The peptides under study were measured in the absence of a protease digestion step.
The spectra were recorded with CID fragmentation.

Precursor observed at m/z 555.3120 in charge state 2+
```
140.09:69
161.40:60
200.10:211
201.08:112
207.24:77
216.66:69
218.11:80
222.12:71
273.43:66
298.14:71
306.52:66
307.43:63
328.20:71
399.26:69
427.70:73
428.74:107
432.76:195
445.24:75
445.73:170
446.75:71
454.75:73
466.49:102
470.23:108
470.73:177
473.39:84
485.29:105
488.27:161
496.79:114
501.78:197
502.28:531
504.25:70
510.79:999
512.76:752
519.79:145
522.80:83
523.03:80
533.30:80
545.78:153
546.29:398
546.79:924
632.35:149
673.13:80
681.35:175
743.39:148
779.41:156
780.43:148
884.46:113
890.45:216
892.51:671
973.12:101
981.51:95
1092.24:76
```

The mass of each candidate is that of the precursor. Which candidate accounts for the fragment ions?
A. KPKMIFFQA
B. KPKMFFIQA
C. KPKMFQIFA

KPKMFFIQA, candidate B. Series b and y, matched ions: 7 for A, 9 for B and 5 for C.

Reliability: 99%
Ion assignments:
- y2-H2O, 200.10
- y2-NH3, 201.08
- y2, 218.11
- b7++, 446.75
- b4, 485.29
- b8-H2O++, 501.78
- b8-NH3++, 502.28
- b8++, 510.79
- p-H2O++, 546.29
- p-NH3++, 546.79
- b5, 632.35
- b6, 779.41
- y7, 884.46
- b7, 892.51
- y8, 981.51